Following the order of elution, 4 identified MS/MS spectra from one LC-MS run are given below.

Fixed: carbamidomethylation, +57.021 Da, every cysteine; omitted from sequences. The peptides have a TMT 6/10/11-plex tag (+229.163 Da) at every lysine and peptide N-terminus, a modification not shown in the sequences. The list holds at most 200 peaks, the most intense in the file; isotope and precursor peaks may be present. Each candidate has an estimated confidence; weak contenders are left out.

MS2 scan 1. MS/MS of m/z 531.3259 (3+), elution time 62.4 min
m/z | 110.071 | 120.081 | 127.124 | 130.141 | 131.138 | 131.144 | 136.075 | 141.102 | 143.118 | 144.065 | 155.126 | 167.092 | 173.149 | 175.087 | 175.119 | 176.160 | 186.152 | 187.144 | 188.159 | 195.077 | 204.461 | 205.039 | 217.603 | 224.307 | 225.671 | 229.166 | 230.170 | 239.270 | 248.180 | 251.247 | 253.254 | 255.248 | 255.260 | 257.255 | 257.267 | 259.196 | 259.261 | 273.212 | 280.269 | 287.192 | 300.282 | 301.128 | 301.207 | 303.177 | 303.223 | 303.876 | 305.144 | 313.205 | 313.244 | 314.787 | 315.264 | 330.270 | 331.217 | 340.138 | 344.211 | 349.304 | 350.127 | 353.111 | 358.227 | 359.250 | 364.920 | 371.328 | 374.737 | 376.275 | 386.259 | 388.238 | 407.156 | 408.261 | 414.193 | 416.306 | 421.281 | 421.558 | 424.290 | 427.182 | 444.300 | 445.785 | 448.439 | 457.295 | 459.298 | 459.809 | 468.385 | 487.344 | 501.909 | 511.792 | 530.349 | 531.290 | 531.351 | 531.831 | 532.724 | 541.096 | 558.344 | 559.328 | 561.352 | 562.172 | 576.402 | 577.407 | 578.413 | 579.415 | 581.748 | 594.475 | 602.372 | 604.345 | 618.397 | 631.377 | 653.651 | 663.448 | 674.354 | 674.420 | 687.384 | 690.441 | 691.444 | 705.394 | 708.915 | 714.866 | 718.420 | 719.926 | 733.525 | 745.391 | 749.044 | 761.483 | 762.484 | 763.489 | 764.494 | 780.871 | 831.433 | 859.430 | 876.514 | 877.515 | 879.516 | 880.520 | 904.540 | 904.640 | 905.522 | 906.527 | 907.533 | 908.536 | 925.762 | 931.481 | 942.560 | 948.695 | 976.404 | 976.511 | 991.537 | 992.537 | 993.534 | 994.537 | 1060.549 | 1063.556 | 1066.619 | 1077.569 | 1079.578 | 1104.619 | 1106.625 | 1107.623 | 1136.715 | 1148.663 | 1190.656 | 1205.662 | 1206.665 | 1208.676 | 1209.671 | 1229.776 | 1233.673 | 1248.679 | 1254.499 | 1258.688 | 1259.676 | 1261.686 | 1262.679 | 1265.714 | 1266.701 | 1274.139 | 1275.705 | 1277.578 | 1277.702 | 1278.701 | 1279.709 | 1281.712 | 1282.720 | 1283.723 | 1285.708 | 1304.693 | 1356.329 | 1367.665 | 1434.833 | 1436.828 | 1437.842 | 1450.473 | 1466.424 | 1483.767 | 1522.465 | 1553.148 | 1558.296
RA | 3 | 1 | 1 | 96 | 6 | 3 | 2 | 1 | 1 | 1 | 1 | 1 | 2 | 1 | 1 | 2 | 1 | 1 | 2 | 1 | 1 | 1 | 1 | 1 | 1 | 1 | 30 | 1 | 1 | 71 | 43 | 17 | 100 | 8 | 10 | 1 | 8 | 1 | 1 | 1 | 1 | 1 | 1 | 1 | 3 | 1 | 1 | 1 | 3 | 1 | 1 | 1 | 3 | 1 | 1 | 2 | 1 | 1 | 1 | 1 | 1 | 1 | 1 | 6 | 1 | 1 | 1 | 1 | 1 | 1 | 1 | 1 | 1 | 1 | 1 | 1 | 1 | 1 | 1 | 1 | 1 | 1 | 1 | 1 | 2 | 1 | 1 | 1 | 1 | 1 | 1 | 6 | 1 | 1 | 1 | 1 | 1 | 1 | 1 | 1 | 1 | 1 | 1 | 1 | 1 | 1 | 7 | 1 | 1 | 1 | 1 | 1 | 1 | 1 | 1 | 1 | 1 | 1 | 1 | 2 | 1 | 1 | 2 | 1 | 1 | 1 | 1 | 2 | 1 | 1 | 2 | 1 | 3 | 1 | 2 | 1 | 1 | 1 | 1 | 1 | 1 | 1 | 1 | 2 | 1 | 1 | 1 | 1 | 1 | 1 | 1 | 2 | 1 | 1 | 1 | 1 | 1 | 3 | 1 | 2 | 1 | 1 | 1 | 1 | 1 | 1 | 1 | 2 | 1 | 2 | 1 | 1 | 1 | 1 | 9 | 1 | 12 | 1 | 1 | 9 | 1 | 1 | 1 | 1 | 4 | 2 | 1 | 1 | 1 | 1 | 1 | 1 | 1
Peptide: TLDDANKK (90%)
Matched peaks: 130.14 is reporter | 230.17 is tag ion | 674.35 is b4 | 376.28 is y1 | 131.14 is reporter | 559.33 is b3 | 331.22 is b1 | 131.14 is reporter | 303.22 is a1 | 745.39 is b5 | 859.43 is b6 | 444.30 is b2 | 831.43 is a6 | 459.81 is y4^2 | 1148.66 is y6 | 416.31 is a2 | 127.12 is reporter | 424.29 is y3^2 | 631.38 is y7^2 | 733.53 is y2 | 359.25 is y1-17

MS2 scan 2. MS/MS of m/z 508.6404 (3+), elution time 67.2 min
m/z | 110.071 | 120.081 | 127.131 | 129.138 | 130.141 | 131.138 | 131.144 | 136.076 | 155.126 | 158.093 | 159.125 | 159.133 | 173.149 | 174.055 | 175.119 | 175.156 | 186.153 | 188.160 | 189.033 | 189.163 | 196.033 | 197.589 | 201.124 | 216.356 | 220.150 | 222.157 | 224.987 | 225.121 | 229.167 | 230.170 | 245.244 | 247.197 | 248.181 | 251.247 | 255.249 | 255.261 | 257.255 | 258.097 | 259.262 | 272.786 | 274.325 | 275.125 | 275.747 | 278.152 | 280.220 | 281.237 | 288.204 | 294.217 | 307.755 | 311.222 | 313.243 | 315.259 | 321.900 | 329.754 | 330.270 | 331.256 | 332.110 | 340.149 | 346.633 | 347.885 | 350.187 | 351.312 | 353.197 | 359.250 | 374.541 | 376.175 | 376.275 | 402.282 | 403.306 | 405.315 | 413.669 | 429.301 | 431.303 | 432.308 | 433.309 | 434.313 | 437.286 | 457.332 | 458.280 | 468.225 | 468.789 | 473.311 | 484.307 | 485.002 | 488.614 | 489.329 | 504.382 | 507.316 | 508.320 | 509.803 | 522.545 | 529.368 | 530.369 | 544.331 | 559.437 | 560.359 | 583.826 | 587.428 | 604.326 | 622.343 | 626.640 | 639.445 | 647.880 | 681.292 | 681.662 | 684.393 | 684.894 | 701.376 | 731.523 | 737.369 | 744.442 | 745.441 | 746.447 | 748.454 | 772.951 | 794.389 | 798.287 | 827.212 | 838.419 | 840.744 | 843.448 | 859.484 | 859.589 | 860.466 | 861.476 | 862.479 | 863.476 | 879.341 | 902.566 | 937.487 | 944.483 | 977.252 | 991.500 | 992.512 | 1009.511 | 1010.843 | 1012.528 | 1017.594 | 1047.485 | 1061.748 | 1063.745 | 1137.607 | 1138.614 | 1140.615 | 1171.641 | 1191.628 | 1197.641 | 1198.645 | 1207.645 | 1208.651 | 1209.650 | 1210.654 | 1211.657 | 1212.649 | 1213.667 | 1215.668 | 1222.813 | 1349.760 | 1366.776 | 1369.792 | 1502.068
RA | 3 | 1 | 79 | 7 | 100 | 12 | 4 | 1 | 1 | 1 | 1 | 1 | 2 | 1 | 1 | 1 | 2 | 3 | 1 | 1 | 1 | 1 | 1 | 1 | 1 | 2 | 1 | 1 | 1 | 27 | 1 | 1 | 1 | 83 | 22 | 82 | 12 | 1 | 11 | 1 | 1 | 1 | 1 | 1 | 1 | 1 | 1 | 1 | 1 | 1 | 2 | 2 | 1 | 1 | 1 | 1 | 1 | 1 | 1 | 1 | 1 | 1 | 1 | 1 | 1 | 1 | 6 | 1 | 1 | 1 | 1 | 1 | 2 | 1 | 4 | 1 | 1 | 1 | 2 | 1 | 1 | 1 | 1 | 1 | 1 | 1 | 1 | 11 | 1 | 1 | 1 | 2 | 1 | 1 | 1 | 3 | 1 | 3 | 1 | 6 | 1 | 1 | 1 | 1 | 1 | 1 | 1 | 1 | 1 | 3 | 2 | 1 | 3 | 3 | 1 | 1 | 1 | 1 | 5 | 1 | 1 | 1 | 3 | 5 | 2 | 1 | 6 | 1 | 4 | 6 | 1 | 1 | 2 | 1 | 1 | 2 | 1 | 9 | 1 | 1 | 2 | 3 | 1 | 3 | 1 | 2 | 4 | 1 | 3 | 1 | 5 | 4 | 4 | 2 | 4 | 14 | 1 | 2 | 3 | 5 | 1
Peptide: KVTDDMK (90%)
Matched peaks: 130.14 is reporter | 127.13 is reporter | 230.17 is tag ion | 131.14 is reporter | 1017.59 is b5 | 129.14 is reporter | 622.34 is y3 | 937.49 is y6 | 376.28 is y1 | 838.42 is y5 | 131.14 is reporter | 902.57 is b4 | 737.37 is y4 | 587.43 is b1 | 359.25 is y1-17 | 294.22 is b1^2 | 559.44 is a1 | 604.33 is y3-18

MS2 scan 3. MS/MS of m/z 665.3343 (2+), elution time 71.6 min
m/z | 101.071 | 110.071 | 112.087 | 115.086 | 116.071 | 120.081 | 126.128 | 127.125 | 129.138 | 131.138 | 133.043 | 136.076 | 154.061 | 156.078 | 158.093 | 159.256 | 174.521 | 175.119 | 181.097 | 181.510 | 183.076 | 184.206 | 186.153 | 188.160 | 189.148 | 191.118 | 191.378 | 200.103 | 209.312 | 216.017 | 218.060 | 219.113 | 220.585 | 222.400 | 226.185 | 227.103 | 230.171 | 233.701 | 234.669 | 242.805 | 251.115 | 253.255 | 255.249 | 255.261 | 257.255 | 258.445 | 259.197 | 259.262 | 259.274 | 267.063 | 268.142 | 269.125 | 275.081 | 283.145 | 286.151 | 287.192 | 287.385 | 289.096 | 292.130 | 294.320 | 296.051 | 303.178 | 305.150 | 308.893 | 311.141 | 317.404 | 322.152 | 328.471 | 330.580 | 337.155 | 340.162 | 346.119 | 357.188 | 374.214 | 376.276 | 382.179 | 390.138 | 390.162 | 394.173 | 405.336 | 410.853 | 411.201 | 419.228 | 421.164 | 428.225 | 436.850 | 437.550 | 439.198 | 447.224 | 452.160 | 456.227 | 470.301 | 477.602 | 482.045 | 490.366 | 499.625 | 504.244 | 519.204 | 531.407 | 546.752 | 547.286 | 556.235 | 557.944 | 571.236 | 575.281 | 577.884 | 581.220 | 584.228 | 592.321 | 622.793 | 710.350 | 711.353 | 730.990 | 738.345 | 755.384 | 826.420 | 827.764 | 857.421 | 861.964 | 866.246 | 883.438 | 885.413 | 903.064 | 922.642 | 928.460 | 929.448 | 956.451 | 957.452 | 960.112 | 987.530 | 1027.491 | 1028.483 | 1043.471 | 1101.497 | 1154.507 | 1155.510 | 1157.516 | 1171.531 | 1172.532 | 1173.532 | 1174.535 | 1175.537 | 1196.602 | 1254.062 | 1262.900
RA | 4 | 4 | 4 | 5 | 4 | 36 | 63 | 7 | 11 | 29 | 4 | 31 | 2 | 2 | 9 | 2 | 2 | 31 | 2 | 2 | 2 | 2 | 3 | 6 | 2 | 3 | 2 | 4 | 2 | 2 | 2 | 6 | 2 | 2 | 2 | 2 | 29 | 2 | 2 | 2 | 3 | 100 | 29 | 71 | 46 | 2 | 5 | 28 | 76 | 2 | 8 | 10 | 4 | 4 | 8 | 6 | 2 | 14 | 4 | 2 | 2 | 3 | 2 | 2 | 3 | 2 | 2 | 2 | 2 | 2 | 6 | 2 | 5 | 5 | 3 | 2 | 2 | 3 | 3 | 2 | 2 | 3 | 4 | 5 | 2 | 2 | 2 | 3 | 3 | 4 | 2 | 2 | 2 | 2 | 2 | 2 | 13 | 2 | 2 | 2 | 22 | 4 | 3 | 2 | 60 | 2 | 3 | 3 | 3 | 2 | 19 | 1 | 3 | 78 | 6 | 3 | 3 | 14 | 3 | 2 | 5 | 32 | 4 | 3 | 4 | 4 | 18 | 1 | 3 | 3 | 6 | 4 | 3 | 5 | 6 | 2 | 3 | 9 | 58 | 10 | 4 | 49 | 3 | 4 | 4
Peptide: GCGAYFAAQR (99%)
Matched peaks: 738.35 is b5 | 126.13 is reporter | 575.28 is b4 | 120.08 is immonium F | 885.41 is b6 | 175.12 is y1 | 136.08 is immonium Y | 131.14 is reporter | 230.17 is tag ion | 547.29 is a4 | 710.35 is a5 | 956.45 is b7 | 289.10 is internal CGA | 857.42 is a6 | 504.24 is b3 | 129.14 is reporter | 158.09 is y1-17 | 286.15 is y2-17 | 127.13 is reporter | 1027.49 is b8 | 755.38 is y6 | 287.19 is b1 | 259.20 is a1 | 357.19 is y3-17 | 883.44 is y8 | 374.21 is y3 | 419.23 is a2 | 133.04 is immonium C(cam) | 112.09 is immonium R-17 | 452.16 is internal CGAY | 928.46 is a7 | 101.07 is immonium Q | 292.13 is internal GAY | 303.18 is y2 | 447.22 is b2 | 1043.47 is y9 | 439.20 is internal GAYF | 592.32 is y5 | 826.42 is y7 | 428.23 is y4-17 | 382.18 is internal AYF | 957.45 is b7 iso1 | 711.35 is a5 iso1

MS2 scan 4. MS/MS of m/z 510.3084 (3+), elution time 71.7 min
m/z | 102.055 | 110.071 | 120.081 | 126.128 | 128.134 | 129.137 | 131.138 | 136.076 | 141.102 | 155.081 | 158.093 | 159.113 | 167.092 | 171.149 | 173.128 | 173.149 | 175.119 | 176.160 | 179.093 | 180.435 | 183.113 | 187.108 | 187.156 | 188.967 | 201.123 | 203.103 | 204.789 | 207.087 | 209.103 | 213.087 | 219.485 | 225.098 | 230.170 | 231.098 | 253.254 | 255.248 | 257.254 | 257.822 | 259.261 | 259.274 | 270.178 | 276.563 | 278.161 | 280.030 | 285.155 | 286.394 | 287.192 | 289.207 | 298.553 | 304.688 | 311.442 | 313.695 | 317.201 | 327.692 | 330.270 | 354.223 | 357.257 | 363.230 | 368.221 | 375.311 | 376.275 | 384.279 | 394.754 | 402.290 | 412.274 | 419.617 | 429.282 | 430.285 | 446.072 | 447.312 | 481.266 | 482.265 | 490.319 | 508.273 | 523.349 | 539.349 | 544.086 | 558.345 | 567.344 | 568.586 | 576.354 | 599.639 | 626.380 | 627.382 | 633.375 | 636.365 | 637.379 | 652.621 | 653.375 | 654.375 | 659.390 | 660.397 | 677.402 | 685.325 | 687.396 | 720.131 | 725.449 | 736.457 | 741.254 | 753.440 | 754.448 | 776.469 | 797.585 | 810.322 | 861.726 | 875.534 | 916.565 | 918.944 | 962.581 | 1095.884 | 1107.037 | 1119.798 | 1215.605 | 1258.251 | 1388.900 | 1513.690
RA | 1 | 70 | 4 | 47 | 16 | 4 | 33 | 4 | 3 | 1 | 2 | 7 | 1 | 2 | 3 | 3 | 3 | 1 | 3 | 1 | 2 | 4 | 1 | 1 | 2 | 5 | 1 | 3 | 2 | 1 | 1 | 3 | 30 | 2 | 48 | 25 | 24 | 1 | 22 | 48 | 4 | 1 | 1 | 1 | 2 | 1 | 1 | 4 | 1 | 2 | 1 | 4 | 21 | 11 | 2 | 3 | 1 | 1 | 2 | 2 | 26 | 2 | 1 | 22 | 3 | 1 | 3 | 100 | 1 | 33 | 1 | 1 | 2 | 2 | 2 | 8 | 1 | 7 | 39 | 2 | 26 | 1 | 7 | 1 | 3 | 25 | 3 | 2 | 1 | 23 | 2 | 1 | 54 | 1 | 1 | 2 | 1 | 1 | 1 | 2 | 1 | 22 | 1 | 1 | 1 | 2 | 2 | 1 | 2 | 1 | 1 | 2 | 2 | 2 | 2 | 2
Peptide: SIHSVVTEAK (99%)
Matched peaks: 430.29 is b2 | 110.07 is immonium H | 677.40 is y4 | 126.13 is reporter | 567.34 is b3 | 447.31 is y2 | 131.14 is reporter | 230.17 is tag ion | 576.35 is y3 | 376.28 is y1 | 636.37 is b4-18 | 654.38 is b4 | 776.47 is y5 | 402.29 is a2 | 317.20 is b1 | 128.13 is reporter | 327.69 is b4^2 | 539.35 is a3 | 626.38 is a4 | 159.11 is internal SV-28 | 558.35 is y3-18 | 203.10 is internal TE-28 | 129.14 is reporter | 187.11 is internal SV | 289.21 is a1 | 412.27 is b2-18 | 207.09 is internal HS-18 | 225.10 is internal HS | 173.13 is internal VT-28 | 753.44 is b5 | 875.53 is y6 | 659.39 is y4-18 | 201.12 is internal VT | 183.11 is internal VT-18 | 231.10 is internal TE | 368.22 is b5-18^2 | 102.06 is immonium E | 725.45 is a5 | 213.09 is internal TE-18 | 660.40 is y4-18 iso1 | 754.45 is b5 iso1 | 627.38 is a4 iso1

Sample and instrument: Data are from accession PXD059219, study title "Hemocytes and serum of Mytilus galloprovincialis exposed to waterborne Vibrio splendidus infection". Organism(s): Mytilus galloprovincialis. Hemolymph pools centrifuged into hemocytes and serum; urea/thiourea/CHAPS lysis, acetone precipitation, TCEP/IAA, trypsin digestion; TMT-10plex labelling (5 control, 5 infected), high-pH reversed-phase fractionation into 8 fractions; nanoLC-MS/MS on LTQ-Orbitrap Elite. Sample conditions: run type: fraction series; material: hemocytes; tmt mix: 5 control and 5 Vibrio splendidus infected pools; fraction: high pH fraction 5. Digestion protease: trypsin. Spectra from LTQ Orbitrap Elite.